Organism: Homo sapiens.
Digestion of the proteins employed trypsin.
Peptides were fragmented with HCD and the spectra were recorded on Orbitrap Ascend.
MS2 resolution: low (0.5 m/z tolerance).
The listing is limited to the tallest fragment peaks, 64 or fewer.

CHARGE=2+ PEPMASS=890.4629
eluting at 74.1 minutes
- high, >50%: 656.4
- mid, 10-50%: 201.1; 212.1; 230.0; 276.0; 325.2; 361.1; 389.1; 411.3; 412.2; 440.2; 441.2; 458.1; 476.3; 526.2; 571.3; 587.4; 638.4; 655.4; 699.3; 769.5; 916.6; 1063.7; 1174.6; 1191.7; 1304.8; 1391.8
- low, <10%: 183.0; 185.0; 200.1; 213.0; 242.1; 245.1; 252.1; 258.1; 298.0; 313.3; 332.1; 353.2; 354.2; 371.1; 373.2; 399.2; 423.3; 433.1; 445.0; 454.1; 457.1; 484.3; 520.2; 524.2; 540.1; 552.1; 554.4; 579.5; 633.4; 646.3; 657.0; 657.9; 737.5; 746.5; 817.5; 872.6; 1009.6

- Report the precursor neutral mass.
  In daltons, 1778.911, from (m/z − 1.00728) × 2.

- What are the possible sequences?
  1. C[+57.0215]DISLQFFLPFSLGK[+8.0142] (firm, 99%)

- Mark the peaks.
  212.1: y2, 325.2: y3, 412.2: y4, 656.4: y6, 769.5: y7, 916.6: y8, 1063.7: y9, 1191.7: y10, 1304.8: y11, 1391.8: y12, 276.0: b2, 389.1: b3, 476.3: b4, 638.4: y6-H2O, 1174.6: y10-NH3, 258.1: b2-H2O, 371.1: b3-H2O, 458.1: b4-H2O, 571.3: b5-H2O, 699.3: b6-H2O, 361.1: a3

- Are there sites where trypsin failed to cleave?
  No.

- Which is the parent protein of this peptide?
  X-ray repair cross-complementing protein 5 (XRCC5, P13010), residues 157 to 171.